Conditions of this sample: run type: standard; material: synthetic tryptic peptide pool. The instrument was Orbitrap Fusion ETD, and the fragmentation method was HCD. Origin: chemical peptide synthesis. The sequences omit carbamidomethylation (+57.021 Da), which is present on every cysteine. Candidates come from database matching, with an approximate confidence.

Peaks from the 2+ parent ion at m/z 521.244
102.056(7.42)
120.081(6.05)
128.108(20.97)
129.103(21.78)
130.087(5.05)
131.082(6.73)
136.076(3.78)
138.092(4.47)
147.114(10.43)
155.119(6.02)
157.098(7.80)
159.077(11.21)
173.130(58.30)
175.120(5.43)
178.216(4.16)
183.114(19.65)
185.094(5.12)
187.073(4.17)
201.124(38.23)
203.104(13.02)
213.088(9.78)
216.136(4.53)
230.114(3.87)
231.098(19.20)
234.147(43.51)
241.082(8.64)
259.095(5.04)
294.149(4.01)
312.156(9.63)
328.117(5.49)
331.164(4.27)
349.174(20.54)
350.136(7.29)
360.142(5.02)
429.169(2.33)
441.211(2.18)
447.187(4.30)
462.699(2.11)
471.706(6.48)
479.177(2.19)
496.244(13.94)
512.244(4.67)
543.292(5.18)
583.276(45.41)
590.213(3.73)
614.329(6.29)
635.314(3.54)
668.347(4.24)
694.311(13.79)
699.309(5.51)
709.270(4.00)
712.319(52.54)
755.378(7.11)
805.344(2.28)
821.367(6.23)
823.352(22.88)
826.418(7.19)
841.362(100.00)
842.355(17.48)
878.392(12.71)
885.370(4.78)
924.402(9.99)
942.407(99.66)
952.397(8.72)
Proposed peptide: VTEESFDSK (99%)
Chemical formula: C44H68N10O19
Share of listed intensity explained: 79%
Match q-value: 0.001
Neutral mass: 1040.473 Da
Assignments: imm. E 102.056 | imm. F 120.081 | y1-18 129.103 | y1-17 130.087 | y1 147.114 | a2 173.130 | b2-18 183.114 | b2 201.124 | int TE-28 203.104 | int TE-18 213.088 | y2-18 216.136 | int TE 231.098 | y2 234.147 | int EE-18 241.082 | int EE 259.095 | b3-18 312.156 | y3-18 331.164 | y3 349.174 | int SFD 350.136 | int TEE 360.142 | y8-18(2+) 462.699 | y8(2+) 471.706 | int ESFD 479.177 | y4 496.244 | y5 583.276 | y6-18 694.311 | y6 712.319 | y7-18 823.352 | y7 841.362 | y7 13C 842.355 | y8-18 924.402 | y8 942.407